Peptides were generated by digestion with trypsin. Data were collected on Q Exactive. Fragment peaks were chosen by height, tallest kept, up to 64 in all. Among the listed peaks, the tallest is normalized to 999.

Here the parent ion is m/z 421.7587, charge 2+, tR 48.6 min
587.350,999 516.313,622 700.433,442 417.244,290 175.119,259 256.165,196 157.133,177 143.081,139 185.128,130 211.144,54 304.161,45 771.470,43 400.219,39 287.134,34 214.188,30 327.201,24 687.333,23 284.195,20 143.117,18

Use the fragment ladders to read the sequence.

The 2+ precursor at m/z 421.7587 corresponds to a neutral mass of 841.503 Da.

Reading from the C-terminal end, the y series starts at water plus a proton (19.018):
y1 175.119: +156.101 = R
y2 304.161: +129.042 = E
y3 417.244: +113.083 = L/I
y4 516.313: +99.069 = V
y5 587.350: +71.037 = A
y6 700.433: +113.083 = L/I
y7 771.470: +71.037 = A
From the end of the y ladder to the whole peptide (MH+): 71.04 = A

From a start of one proton (1.007), the b ions read from the N-terminal end:
b2 143.081: +142.074 = possibly A + A
b3 256.165: +113.084 = L/I
b4 327.201: +71.036 = A

Record: peptide AALAVLER, matched; mass 841.502 Da, calculated. The ladders do not distinguish L from I.

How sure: very high
Peaks accounted for: 143.081 (b(2)); 157.133 (AL-CO internal); 175.119 (y(1)); 185.128 (AL internal); 256.165 (b(3)); 284.195 (LAV internal); 287.134 (y(2)-NH3); 304.161 (y(2)); 327.201 (b(4)); 400.219 (y(3)-NH3); 417.244 (y(3)); 516.313 (y(4)); 587.350 (y(5)); 700.433 (y(6)); 771.470 (y(7))